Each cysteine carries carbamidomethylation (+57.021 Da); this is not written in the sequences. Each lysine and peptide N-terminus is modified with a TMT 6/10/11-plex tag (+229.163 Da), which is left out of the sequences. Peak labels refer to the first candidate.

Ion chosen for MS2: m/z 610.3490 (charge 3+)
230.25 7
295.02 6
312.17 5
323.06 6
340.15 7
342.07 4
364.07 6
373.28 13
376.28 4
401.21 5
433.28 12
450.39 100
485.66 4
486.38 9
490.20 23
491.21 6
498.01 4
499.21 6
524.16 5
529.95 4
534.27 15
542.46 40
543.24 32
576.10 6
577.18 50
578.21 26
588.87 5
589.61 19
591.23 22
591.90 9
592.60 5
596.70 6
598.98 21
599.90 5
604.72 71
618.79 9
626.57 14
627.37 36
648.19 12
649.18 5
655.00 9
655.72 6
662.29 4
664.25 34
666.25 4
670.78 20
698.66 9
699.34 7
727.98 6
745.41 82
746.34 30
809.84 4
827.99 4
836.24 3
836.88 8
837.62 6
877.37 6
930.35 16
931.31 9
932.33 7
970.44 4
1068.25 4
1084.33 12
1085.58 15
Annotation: 376.28: y1 | 433.28: y2 | 490.20: y3 | 577.18: y4 | 648.19: y5 | 745.41: y6 | 373.28: y6(2+) | 930.35: y8 | 499.21: b2 | 342.07: b4(2+) | 450.39: b6(2+) | 970.44: b7 | 485.66: b7(2+) | 1084.33: b8 | 542.46: b8(2+) | 591.23: b9(2+) | 626.57: b10(2+) | 670.78: b11(2+) | 698.66: b12(2+) | 534.27: b8-17(2+) or b8-18(2+) | 491.21: y3 iso1 | 649.18: y5 iso1 | 746.34: y6 iso1 | 931.31: y8 iso1
Sequences that fit:
  RIPSTDANPASGGK (prob. 0.99)
Mods: only the fixed ones | Elemental formula: C72[13C]8H135N21[15N]2O25 | Calculated monoisotopic mass: 1828.0209 Da | Bond coverage: 10 of 13 | Order taken from the database: R1-I2, P3-S4, T5-D6

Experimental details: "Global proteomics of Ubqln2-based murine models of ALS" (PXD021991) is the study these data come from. Organisms in this study: Homo sapiens and Mus musculus. Conditions of this sample: material: hippocampus; tmt channels: Ubqln2 knockout and wild type littermates mixed; method: TMT10-plex SPS-MS3, Orbitrap Fusion; fraction: 7. The proteins had been digested by trypsin. Frag. method: CID. Fragment m/z values are accurate only to about 0.5.